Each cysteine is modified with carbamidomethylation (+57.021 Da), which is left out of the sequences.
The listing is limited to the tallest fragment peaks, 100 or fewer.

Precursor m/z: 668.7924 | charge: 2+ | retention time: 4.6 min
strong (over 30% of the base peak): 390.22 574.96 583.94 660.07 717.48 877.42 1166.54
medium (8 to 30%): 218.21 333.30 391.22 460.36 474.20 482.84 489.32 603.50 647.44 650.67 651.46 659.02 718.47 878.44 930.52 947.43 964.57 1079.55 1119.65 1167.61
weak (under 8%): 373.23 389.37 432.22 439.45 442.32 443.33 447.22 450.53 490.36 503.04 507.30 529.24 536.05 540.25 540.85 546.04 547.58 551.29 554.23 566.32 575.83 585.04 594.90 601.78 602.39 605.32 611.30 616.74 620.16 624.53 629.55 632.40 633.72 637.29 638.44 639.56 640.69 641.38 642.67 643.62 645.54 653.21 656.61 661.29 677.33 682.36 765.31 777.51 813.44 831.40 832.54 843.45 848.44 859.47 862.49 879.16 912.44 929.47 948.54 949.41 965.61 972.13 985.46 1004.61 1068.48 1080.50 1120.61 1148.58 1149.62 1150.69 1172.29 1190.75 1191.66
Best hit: AVSDSCGGNVGDAK
Confidence: 0.99
Chemical formula: C51H85N17O23S
Bond coverage: 11 of 13
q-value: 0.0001
Protein match: Stomatin-like protein, putative (Tb05.29K2.700, Q57VW1)
Location: 469-482
Protein's organism: Trypanosoma brucei
Observed mass: 1335.570 Da
Order not fixed by the main ion series: A1-V2, A13-K14
Fragment ions:
218.21  y2
333.30  y3
390.22  y4
489.32  y5
603.50  y6
717.48  y8
877.42  y9
964.57  y10
482.84  y10++
1079.55  y11
1166.54  y12
583.94  y12++
460.36  b5
677.33  b7
848.44  b9
947.43  b10
1004.61  b11
1119.65  b12
859.47  y9-H2O
1148.58  y12-H2O
574.96  y12-H2O++
442.32  b5-H2O
602.39  b6-H2O
831.40  b9-NH3
929.47  b10-H2O
930.52  b10-NH3
432.22  a5
660.07  parent-H2O++
391.22  y4 13C
490.36  y5 13C
718.47  y8 13C
878.44  y9 13C
948.54  b10 13C
965.61  y10 13C
1080.50  y11 13C
1120.61  b12 13C
1167.61  y12 13C

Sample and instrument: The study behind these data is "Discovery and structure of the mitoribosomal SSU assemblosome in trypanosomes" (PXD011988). The sample is from Trypanosoma brucei brucei TREU927. Conditions of this sample: strain: TREU927; material: affinity-purified mitoribosomal small subunit assembly intermediate. Protease used: trypsin. Acquisition instrument: LTQ Orbitrap Elite. Fragment tolerance: 0.5 m/z.